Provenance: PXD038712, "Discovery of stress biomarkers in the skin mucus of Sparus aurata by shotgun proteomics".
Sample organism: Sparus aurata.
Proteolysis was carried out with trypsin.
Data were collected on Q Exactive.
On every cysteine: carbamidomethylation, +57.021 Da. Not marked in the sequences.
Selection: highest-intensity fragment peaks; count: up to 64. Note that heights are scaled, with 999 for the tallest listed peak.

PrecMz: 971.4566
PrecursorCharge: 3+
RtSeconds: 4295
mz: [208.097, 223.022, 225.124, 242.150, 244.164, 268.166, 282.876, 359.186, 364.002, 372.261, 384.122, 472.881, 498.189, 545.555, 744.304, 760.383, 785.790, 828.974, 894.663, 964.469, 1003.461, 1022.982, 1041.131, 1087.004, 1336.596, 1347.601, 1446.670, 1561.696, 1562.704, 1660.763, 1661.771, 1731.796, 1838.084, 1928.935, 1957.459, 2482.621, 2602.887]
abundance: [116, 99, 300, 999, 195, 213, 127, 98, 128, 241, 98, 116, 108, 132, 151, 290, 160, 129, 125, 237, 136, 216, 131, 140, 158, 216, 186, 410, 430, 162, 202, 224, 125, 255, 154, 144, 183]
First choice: LQIEEGAEDPVAVDVSEQQN(deam)GSEDKPK 85%; else something else 15%
Modified residues: deamidation on N20
Elemental formula: C121H194N32O51
Monoisotopic mass: 2911.3571 Da
Explained intensity: 59%
Species: Sparus aurata
Order not fixed by the main ion series: L1-Q2, I3-D9, P10-V11, S16-Q18, Q19-N20, G21-D24, P26-K27
Assigned peaks: b2-NH3+ (225.124); b2+ (242.150); y2+ (244.164); internal-PVA (268.166); y3+ (372.261); y7+ (760.383); y18++ (964.469); y9+ (1003.461); y12+ (1347.601); y13+ (1446.670); y14+ (1561.696); y14+ isotope (1562.704); y15+ (1660.763); y15+ isotope (1661.771); y16+ (1731.796)